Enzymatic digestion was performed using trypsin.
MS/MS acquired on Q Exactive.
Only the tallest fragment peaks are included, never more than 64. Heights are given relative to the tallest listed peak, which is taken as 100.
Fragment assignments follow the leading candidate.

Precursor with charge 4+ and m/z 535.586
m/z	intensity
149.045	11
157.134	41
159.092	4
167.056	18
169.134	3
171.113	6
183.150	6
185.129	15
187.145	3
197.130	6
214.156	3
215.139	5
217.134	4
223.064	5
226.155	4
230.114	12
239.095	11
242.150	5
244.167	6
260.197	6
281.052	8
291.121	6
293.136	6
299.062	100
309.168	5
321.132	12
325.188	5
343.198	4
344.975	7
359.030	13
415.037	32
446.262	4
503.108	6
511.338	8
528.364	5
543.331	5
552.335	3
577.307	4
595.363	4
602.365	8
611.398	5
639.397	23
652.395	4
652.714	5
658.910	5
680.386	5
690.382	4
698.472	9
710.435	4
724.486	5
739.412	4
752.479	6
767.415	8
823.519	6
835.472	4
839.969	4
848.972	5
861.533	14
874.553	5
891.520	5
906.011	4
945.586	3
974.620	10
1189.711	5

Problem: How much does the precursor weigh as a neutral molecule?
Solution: 2138.315 Da, which is the difference m/z − 1.00728 multiplied by 4.

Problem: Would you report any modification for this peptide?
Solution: Negative.

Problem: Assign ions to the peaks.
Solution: y2 (244.167) | y4 (528.364) | y6 (698.472) | y7 (861.533) | y8 (974.620) | y10 2+ (602.365) | y11 2+ (658.910) | b2 (171.113) | b5 (511.338) | b6 (639.397) | b7 (752.479) | b8 (823.519) | y2-H2O (226.155) | y9-NH3 2+ (543.331) | a6 (611.398) | a7 (724.486)

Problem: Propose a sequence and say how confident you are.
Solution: GIRLAQLALTQLYGIRKPK (confidence 99%)

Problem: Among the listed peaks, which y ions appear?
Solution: y2, y4, y6, y7, y8, y10 and y11.

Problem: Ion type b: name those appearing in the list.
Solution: b2, b5, b6, b7 and b8.

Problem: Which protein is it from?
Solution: 4-hydroxythreonine-4-phosphate dehydrogenase (pdxA, A0A0K2G7I5), residues 200 to 218.

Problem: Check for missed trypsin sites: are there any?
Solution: Uncut after R3 and R16; total 2.